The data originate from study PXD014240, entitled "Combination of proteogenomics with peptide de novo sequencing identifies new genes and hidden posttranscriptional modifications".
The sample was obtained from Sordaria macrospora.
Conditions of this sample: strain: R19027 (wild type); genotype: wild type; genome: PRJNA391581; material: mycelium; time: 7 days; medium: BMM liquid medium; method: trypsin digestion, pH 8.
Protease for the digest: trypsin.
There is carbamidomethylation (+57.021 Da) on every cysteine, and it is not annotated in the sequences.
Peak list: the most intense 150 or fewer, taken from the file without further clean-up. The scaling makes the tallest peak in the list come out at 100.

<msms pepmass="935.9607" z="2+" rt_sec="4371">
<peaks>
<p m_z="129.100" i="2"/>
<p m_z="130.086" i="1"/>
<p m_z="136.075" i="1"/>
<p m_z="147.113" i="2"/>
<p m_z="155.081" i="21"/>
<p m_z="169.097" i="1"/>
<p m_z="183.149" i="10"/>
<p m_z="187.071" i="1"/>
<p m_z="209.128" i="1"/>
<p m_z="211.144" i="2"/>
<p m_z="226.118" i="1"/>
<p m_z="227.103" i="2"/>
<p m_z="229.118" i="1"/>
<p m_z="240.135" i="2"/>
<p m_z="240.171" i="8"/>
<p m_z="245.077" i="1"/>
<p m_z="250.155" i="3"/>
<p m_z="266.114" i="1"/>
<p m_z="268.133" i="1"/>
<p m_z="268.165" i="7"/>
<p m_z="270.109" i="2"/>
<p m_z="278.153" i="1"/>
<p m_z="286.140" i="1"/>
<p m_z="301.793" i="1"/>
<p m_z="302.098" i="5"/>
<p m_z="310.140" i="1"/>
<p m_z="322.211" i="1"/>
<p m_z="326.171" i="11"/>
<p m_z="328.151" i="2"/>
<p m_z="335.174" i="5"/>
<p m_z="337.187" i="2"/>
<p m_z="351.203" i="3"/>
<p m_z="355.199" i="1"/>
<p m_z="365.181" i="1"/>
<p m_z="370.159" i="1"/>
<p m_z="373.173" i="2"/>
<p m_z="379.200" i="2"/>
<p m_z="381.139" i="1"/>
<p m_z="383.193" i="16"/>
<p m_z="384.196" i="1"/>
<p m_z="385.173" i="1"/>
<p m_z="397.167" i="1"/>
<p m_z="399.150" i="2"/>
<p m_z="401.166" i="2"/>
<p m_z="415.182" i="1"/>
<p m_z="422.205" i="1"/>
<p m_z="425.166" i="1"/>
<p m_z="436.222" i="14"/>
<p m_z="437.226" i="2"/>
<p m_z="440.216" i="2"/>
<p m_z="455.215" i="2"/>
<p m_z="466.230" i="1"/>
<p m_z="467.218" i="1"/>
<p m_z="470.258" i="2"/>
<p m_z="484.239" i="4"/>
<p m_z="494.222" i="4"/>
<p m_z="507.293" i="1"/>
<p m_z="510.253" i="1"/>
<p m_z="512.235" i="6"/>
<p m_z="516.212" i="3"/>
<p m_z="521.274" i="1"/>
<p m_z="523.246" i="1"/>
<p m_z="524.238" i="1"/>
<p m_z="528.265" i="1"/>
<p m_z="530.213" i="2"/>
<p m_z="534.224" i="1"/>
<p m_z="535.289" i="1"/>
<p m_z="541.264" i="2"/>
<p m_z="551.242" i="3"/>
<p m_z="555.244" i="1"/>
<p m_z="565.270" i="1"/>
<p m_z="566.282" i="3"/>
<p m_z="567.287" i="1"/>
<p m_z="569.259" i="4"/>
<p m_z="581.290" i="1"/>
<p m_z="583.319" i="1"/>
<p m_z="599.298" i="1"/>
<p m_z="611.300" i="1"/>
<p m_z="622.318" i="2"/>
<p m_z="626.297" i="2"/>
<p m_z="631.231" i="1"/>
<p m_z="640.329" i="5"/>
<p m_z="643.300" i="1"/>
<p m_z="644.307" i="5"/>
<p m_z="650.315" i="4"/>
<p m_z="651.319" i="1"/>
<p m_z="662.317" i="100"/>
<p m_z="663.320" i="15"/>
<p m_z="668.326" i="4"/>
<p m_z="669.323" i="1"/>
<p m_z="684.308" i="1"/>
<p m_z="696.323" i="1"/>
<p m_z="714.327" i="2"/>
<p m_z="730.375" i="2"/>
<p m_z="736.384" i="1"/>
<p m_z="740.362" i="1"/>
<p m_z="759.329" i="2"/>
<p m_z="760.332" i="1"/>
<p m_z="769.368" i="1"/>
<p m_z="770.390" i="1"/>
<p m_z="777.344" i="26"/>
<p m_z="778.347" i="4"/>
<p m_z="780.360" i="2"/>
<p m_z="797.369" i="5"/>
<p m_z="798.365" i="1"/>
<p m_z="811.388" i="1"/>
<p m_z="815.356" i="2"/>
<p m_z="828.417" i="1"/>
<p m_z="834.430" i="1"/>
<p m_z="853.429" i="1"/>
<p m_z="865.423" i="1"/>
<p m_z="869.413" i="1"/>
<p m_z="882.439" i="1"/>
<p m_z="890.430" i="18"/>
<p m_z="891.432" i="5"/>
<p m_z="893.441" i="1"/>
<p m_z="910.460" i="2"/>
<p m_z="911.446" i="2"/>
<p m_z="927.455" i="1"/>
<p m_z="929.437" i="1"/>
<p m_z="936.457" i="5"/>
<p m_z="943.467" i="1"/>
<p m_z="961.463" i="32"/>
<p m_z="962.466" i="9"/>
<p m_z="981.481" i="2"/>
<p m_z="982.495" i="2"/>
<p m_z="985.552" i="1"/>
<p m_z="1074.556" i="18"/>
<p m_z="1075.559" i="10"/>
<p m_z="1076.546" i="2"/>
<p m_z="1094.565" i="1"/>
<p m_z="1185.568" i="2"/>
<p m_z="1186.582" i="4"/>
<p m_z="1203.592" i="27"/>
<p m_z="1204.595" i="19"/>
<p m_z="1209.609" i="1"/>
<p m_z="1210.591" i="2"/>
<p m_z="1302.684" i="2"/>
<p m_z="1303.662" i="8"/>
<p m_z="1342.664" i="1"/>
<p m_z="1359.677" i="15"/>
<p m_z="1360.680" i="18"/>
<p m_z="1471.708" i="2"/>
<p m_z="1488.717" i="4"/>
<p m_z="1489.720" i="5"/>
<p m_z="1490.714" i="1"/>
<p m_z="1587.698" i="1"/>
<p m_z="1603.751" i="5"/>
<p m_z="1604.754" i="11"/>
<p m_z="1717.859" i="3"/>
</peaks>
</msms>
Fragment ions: 147.11 [y(1)] | 278.15 [y(2)] | 335.17 [y(3)] | 436.22 [y(4)] | 565.27 [y(5)] | 662.32 [y(6)] | 777.34 [y(7)] | 890.43 [y(8)] | 961.46 [y(9)] | 1074.56 [y(10)] | 1203.59 [y(11)] | 1359.68 [y(13)] | 1488.72 [y(14)] | 1603.75 [y(15)] | 155.08 [b(2)] | 268.17 [b(3)] | 383.19 [b(4)] | 512.24 [b(5)] | 569.26 [b(6)] | 668.33 [b(7)] | 797.37 [b(8)] | 910.46 [b(9)] | 981.48 [b(10)] | 1094.57 [b(11)] | 1209.61 [b(12)] | 130.09 [y(1)-NH3] | 644.31 [y(6)-H2O] | 759.33 [y(7)-H2O] | 1185.57 [y(11)-H2O] | 1342.66 [y(13)-NH3] | 1471.71 [y(14)-NH3] | 250.16 [b(3)-H2O] | 365.18 [b(4)-H2O] | 494.22 [b(5)-H2O] | 551.24 [b(6)-H2O] | 650.32 [b(7)-H2O] | 240.17 [a(3)] | 355.20 [a(4)] | 484.24 [a(5)] | 541.26 [a(6)] | 640.33 [a(7)] | 769.37 [a(8)] | 927.46 [parent-NH3++] | 183.15 [internal-PI-CO] | 187.07 [internal-EG] | 211.14 [internal-PI] | 227.10 [internal-PE] | 229.12 [internal-ID] | 245.08 [internal-DE] | 286.14 [internal-EGV] | 302.10 [internal-DEG] | 310.14 [internal-PET-H2O] | 326.17 [internal-PID] | 328.15 [internal-PET] | 385.17 [internal-PETG] | 401.17 [internal-DEGV] | 415.18 [internal-IDEG] | 455.22 [internal-PIDE] | 516.21 [internal-PETGM] | 611.30 [internal-PIDEGV] | 384.20 [b(4) iso1] | 437.23 [y(4) iso1] | 651.32 [b(7)-H2O iso1] | 663.32 [y(6) iso1] | 669.32 [b(7) iso1] | 760.33 [y(7)-H2O iso1] | 778.35 [y(7) iso1] | 798.37 [b(8) iso1] | 891.43 [y(8) iso1] | 962.47 [y(9) iso1] | 1075.56 [y(10) iso1] | 1204.60 [y(11) iso1] | 1360.68 [y(13) iso1] | 1489.72 [y(14) iso1] | 1490.71 [y(14) iso2]
Peptide: GPIDEGVELAIDPETGMK
Assignment confidence: 99%
Close rivals: none found
Elemental formula: C80H131N19O30S; Mass error: +2.1 ppm; Bond coverage: 16 of 17; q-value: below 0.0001; Observed mass: 1869.907 Da; Order not shown by the fragments: G1-P2